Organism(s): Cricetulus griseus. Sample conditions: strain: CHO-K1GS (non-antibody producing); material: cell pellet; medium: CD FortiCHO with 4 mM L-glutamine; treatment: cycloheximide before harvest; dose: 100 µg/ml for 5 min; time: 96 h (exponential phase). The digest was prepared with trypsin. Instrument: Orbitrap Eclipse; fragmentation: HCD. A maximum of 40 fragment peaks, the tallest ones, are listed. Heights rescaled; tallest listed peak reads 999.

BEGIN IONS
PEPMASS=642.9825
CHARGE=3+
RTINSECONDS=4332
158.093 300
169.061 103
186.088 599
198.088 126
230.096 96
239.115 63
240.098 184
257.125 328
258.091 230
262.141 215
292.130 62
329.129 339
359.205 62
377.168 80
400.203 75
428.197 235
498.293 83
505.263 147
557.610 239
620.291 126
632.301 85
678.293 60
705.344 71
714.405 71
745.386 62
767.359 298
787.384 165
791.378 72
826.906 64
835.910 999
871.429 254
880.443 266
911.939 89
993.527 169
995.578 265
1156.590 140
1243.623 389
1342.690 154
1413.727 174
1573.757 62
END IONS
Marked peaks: a2 (158.093) | b2-NH3 (169.061) | b2 (186.088) | PC(cam)-CO internal (230.096) | b3-H2O (239.115) | b3-NH3 (240.098) | b3 (257.125) | PC(cam) internal (258.091) | y2 (262.141) | APC(cam) internal (329.129) | y3 (377.168) | PC(cam)AV internal (428.197) | y4 (505.263) | y14+++ (557.610) | y5 (620.291) | PC(cam)AVSY internal (678.293) | y6 (767.359) | y13++ (787.384) | y14-H2O++ (826.906) | y14++ (835.910) | y15++ (871.429) | y7 (880.443) | y8 (993.527) | y9 (1156.590) | y10 (1243.623) | y11 (1342.690) | y12 (1413.727) | y13 (1573.757)
Best hit: NAAPC(cam)AVSYLLFDKDDK, confident
Modifications: carbamidomethylation on C5; Elemental formula: C85H131N21O28S; Monoisotopic mass: 1925.9193 Da; Error: +3.3 ppm; Intensity explained: 85%; Bonds covered: 14 of 16; Measured neutral mass: 1925.926 Da